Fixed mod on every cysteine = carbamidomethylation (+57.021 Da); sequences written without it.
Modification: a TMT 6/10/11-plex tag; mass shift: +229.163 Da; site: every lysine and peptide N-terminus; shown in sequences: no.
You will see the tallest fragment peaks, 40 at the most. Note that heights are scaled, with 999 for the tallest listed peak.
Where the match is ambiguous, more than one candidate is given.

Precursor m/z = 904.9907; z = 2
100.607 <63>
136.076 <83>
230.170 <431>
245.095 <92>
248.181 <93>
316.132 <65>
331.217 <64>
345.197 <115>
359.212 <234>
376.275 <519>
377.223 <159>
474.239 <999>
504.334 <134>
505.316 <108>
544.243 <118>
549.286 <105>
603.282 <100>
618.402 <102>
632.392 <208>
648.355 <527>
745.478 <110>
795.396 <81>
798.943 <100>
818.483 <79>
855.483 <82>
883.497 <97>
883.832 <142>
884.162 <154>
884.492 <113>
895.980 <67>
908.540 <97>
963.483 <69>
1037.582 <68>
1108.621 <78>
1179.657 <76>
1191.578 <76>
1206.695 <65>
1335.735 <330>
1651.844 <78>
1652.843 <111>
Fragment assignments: 376.275: y1 +K, 505.316: y2 +E, 618.402: y3 +L, 818.483: y5 +AE, 1206.695: y9, 1335.735: y10 +E, 359.212: b1 +E, 474.239: b2 +N[Deamidated], 603.282: b3 +E, 1191.578: b9, 331.217: a1, 895.980: parent-H2O++, 230.170: whole tag
Top hit: EN[Deamidated]EAGFLAELEK - very high, 99%
Mods: deamidation on N2; Calculated monoisotopic mass: 1807.9609 Da; Precursor error: +3.3 ppm; Intensity explained: 50%; Precursor neutral mass: 1807.967 Da; Order not shown by the fragments: A4-L7, A8-E9

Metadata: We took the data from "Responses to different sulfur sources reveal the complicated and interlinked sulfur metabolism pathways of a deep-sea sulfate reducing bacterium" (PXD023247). The material is from Oceanidesulfovibrio marinus. Sample details: run type: fraction series; strain: CS1; material: cells. Digestion of the proteins employed trypsin. Spectra from Q Exactive Plus, fragmentation method HCD.